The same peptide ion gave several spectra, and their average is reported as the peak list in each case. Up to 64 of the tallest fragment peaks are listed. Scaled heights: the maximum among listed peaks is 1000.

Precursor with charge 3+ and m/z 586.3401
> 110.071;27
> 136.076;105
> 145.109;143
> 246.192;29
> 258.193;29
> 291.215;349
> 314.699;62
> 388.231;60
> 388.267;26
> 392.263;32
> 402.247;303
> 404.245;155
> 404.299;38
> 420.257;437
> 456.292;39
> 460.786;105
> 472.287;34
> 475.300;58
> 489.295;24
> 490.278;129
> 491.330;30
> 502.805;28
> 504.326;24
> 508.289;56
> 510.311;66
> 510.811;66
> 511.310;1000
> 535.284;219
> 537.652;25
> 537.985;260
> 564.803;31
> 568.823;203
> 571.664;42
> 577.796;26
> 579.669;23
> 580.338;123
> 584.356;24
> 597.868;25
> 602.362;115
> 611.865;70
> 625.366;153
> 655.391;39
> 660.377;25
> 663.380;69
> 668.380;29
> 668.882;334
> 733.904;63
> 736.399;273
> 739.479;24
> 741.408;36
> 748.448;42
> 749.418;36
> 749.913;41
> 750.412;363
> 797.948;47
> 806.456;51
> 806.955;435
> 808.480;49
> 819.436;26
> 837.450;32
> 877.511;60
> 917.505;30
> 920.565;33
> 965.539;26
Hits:
- [iTRAQ4plex]-IYSIDTIK[iTRAQ4plex]DEK[iTRAQ4plex] - 99%
Mods: an iTRAQ 4-plex tag on the N-terminus, an iTRAQ 4-plex tag on K8 and an iTRAQ 4-plex tag on K11
Theoretical neutral mass: 1755.9984 Da
Bonds covered: 10 of 10
Order not shown by the fragments: none
Explained peaks: 511.31: y6 2+, 420.26: y2, 750.41: y10 2+, 291.22: y1, 668.88: y9 2+, 402.25: y2-H2O, 736.40: b5, 535.28: y3, 568.82: y7 2+, 404.25: y4 2+, 625.37: y8 2+, 145.11: cleaved tag, 490.28: b3-H2O, 580.34: parent-H2O 3+, 602.36: int(DTIK[iTRAQ4plex]), 136.08: Imm-Y, 460.79: y5 2+, 611.87: b8 2+, 733.90: b10 2+, 388.23: int(K[iTRAQ4plex]D), 508.29: b3, 741.41: y10-H2O 2+, 920.57: y5, 837.45: b6, 258.19: b1, 819.44: b6-H2O, 660.38: b9-H2O 2+

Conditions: Species: Plasmodium falciparum. Spectra were acquired by HCD fragmentation.